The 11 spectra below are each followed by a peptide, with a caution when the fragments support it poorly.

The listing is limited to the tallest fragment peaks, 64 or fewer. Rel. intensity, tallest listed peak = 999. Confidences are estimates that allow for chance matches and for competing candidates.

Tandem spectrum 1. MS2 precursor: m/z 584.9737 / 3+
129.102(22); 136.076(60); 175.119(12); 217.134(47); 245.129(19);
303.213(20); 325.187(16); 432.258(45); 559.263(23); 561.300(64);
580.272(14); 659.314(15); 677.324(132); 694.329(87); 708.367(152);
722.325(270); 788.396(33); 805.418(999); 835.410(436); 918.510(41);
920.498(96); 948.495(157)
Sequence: SREWYLLPFEERK [0.99]
Chemical formula: C82H121N21O22
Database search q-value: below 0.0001
Protein match: Putative chlorite dismutase (NVIE_029620, A0A060HQ41)
Peak assignments:
y1-H2O	129.10
imm Y	136.08
int. PF-CO	217.13
int. PF	245.13
y2	303.21
y3	432.26
b4	559.26
y4	561.30
int. PFEER	659.31
a5	694.33
y5	708.37
b5	722.33
y6-NH3	788.40
y6	805.42
b6	835.41
y7	918.51
a7	920.50
b7	948.50

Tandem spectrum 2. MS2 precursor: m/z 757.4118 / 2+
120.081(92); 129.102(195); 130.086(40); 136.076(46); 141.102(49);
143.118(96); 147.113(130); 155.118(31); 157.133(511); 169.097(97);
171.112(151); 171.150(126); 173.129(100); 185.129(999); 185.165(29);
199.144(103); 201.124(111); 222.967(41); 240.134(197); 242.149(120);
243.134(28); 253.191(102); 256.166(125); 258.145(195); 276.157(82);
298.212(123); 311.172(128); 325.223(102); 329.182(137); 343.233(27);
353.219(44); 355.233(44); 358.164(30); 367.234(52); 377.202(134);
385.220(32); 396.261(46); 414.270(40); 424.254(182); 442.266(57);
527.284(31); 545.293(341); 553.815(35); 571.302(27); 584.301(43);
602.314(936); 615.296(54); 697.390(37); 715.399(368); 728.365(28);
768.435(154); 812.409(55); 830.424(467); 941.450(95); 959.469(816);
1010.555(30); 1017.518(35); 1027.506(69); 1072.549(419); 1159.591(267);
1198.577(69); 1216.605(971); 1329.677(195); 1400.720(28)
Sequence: LALGSIEDIGPATEK [0.99]
Chemical formula: C66H112N16O24
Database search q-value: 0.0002
Protein match: DNA repair and recombination protein RadA (radA3, A0A060HNS0)
Peak assignments:
y1-H2O	129.10
y1-NH3	130.09
int. PA-CO	141.10
int. LG-CO	143.12
y1	147.11
a2	157.13
int. PA	169.10
int. LG	171.11
int. SI-CO	173.13
b2	185.13
int. SI	201.12
int. ALG	242.15
int. IE	243.13
y2-H2O	258.15
y2	276.16
b3	298.21
int. ALGS	329.18
b4	355.23
int. IED	358.16
y3	377.20
a5	414.27
b5-H2O	424.25
b5	442.27
y5-H2O	527.28
y5	545.29
y6-H2O	584.30
y6	602.31
y7-H2O	697.39
y7	715.40
y8-H2O	812.41
y8	830.42
y9-H2O	941.45
y9	959.47
y10	1072.55
y11	1159.59
y12	1216.61
y13	1329.68
y14	1400.72

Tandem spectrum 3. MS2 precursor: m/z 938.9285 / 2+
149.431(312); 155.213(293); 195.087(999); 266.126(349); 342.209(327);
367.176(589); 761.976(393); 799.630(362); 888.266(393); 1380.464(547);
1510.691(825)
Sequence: HGATPYSSVDDMLAQER [0.60]
Peak assignments:
b2	195.09
b3	266.13
b4	367.18
y13	1510.69

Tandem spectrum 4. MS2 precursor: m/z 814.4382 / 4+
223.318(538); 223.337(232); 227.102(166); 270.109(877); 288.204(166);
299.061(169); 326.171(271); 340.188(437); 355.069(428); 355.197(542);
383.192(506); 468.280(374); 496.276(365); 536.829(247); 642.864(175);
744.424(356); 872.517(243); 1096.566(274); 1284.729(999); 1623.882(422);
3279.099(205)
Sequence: IGPDIIQNNVSHTELPELPDSLKEIVDRI [0.90]
Chemical formula: C143H236N38O48
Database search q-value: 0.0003
Protein match: Uncharacterized protein (NVIE_008360, A0A060HEF8)
Peak assignments:
int. PE	227.10
int. GPD	270.11
y2	288.20
int. PDI	326.17
int. ELP	340.19
a4	355.20
b4	383.19
a5	468.28
b5	496.28
y9++	536.83
y11++	642.86
y6	744.42
y7	872.52
y11	1284.73
y14	1623.88

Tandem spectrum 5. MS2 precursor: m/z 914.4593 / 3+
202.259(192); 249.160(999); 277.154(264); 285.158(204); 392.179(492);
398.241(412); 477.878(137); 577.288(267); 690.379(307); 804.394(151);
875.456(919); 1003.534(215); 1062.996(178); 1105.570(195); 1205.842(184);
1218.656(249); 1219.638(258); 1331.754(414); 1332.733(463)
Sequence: YIDILGESAKSFEDAVQNAITETAR [0.90]
Chemical formula: C119H189N31O43
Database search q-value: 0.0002
Protein match: Dodecin domain-containing protein (NVIE_017580, A0A060HR82)
Peak assignments:
a2	249.16
b2	277.15
b3	392.18
y5	577.29
y6	690.38
y8	875.46
y9	1003.53

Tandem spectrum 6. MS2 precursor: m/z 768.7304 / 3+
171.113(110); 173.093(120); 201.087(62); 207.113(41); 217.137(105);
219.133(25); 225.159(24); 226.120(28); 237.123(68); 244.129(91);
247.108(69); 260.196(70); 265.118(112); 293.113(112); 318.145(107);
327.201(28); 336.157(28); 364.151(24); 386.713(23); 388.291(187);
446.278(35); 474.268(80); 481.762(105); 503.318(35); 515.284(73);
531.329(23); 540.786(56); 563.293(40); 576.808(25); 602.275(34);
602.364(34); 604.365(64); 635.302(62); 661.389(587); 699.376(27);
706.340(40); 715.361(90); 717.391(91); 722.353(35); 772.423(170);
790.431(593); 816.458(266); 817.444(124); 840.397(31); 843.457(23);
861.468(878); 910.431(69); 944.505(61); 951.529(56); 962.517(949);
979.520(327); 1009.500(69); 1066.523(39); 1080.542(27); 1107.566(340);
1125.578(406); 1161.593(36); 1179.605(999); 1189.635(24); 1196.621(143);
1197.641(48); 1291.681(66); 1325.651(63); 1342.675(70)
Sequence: LGVGFKDVYEAYTAEGTDKIK [0.99]
Chemical formula: C105H162N24O34
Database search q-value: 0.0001
Protein match: Elongation factor 2 (fusA, A0A060HQK7)
Peak assignments:
b2	171.11
int. TA	173.09
int. EA	201.09
int. YT-CO	237.12
int. KD	244.13
int. YT-H2O	247.11
y2	260.20
int. YT	265.12
int. YE	293.11
int. AYT-H2O	318.15
b4	327.20
int. AYT	336.16
int. YEA	364.15
y7-H2O++	386.71
y3	388.29
a5	446.28
b5	474.27
y9++	481.76
y4	503.32
y10++	563.29
b6	602.36
y5	604.37
y6	661.39
b7-H2O	699.38
b7	717.39
b13++	722.35
y7-H2O	772.42
y7	790.43
b8	816.46
y8-H2O	843.46
y8	861.47
y9-H2O	944.51
a9	951.53
y9	962.52
b9	979.52
y18-NH3++	1009.50
y10-H2O	1107.57
y10	1125.58
b11-H2O	1161.59
b11	1179.61
y11	1196.62
y12	1325.65
b12	1342.68

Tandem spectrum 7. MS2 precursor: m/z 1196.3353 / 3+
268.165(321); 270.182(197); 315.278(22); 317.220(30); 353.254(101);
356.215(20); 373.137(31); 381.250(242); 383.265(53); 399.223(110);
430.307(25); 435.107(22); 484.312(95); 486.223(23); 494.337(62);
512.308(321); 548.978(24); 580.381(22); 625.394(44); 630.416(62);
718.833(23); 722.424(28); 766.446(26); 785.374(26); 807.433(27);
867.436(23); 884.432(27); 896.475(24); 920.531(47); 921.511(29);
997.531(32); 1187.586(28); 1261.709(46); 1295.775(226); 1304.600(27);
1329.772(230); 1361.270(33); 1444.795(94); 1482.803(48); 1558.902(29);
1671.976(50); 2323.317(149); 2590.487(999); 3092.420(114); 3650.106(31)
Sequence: GLVLEINEEPGLGPSANIILLDGTLKQGDSIIVAK [0.90]
Chemical formula: C160H272N40O52
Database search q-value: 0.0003
Protein match: Probable translation initiation factor IF-2 (aIF-2, A0A060HQ01)
Peak assignments:
int. PGL	268.17
b3	270.18
y3	317.22
int. LEI	356.22
int. NEE	373.14
b4	383.27
int. LLDG	399.22
y4	430.31
a5	484.31
int. EINE	486.22
b5	512.31
b6	625.39
y6	630.42
b9	997.53
y13	1329.77
y14	1444.80
y23	2323.32
y26	2590.49

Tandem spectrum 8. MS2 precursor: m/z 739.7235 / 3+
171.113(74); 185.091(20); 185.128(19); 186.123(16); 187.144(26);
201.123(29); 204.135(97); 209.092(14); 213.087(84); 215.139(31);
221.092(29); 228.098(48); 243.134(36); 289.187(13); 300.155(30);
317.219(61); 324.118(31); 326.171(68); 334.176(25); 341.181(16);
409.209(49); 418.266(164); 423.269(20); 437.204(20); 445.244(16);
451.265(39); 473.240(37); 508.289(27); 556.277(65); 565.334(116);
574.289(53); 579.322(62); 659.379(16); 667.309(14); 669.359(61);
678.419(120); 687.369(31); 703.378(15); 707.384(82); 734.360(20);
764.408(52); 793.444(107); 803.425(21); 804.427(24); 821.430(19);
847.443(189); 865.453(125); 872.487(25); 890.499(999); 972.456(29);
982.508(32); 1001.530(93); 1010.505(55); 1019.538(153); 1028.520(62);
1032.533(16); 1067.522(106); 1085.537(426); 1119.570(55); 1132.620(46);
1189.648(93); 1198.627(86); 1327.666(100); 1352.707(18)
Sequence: LSLHGAQGTYGLEPDLFTLGK [0.99]
Chemical formula: C101H157N25O31
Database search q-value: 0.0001
Protein match: Glutamate-1-semialdehyde 2,1-aminomutase (hemL1, A0A060HG29)
Peak assignments:
int. GL	171.11
int. PD-CO	185.09
y2-H2O	186.12
int. TL-CO	187.14
b2	201.12
y2	204.14
int. PD	213.09
int. TL	215.14
int. YG	221.09
int. LE	243.13
int. GLE	300.16
y3	317.22
int. PDL	326.17
int. YGL	334.18
y4	418.27
a4	423.27
b4	451.27
int. PDLF	473.24
b5	508.29
y5	565.33
int. PDLFT	574.29
b6	579.32
y6	678.42
int. PDLFTL	687.37
b7	707.38
b8	764.41
y7	793.44
b9-H2O	847.44
b9	865.45
y8-H2O	872.49
y8	890.50
y9-H2O	1001.53
b10-H2O	1010.51
y9	1019.54
b10	1028.52
b11-H2O	1067.52
b11	1085.54
y10	1132.62
y11	1189.65
b12	1198.63
b13	1327.67
y12	1352.71

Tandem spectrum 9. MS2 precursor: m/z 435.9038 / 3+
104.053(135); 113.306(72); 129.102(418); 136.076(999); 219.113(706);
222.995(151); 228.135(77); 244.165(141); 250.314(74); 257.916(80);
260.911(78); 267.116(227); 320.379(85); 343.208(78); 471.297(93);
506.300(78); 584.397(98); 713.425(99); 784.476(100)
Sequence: YMGGLAEIKPRA [0.99]
Chemical formula: C58H96N16O16S
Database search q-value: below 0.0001
Protein match: Serine--tRNA ligase (serS, A0A060HD38)
Peak assignments:
imm M	104.05
imm Y	136.08
int. GGL	228.14
a2	267.12
y3	343.21
y4	471.30
y10++	506.30
y5	584.40
y6	713.43
y7	784.48

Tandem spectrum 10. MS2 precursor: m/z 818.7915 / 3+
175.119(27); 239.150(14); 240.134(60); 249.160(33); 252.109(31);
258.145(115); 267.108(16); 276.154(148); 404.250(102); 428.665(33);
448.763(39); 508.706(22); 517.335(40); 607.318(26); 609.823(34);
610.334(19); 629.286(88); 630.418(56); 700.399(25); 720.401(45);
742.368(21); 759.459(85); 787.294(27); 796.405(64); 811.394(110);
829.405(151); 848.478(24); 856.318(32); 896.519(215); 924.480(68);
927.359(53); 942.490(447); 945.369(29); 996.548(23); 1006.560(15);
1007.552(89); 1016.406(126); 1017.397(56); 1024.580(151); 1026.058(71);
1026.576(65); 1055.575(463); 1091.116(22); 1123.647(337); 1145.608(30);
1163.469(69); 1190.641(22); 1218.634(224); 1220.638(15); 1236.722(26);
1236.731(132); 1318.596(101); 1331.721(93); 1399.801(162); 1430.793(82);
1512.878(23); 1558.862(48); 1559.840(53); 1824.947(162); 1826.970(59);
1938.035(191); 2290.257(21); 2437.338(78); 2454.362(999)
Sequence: VREEDISILYIVQHELLKEK [0.99]
Chemical formula: C111H184N28O34
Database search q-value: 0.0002
Protein match: DNA-directed RNA polymerase subunit Rpo11 (rpoL, A0A060HNF8)
Peak assignments:
b2-NH3	239.15
y2-H2O	258.15
int. HE	267.11
y2	276.15
y3	404.25
y7++	448.76
y4	517.34
b10++	609.82
b5	629.29
y5	630.42
y11++	700.40
b6	742.37
y6	759.46
b7-H2O	811.39
b7	829.41
y7	896.52
b8-H2O	924.48
b8	942.49
y8-H2O	1006.56
y8-NH3	1007.55
y8	1024.58
b17++	1026.06
y17-H2O++	1026.58
b9	1055.58
y9	1123.65
a10	1190.64
b10	1218.63
y10	1236.73
b11	1331.72
y11	1399.80
b12	1430.79
y12	1512.88
b13	1558.86
b15	1824.95
b16	1938.04
b19-H2O	2290.26
prec	2454.36

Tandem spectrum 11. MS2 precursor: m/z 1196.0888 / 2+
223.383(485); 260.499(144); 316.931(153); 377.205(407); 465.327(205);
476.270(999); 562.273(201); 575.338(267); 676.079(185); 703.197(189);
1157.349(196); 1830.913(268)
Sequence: FASGQASQDYDYKLELVVTEK [0.60]
Peak assignments:
y3	377.21
y4	476.27
b6	562.27
y5	575.34

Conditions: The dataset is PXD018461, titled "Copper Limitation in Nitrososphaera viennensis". organism=Nitrososphaera viennensis EN76. Proteins were digested with trypsin. MS/MS acquired on Q Exactive Plus. The software merged each recognised isotope cluster into one peak at charge 1.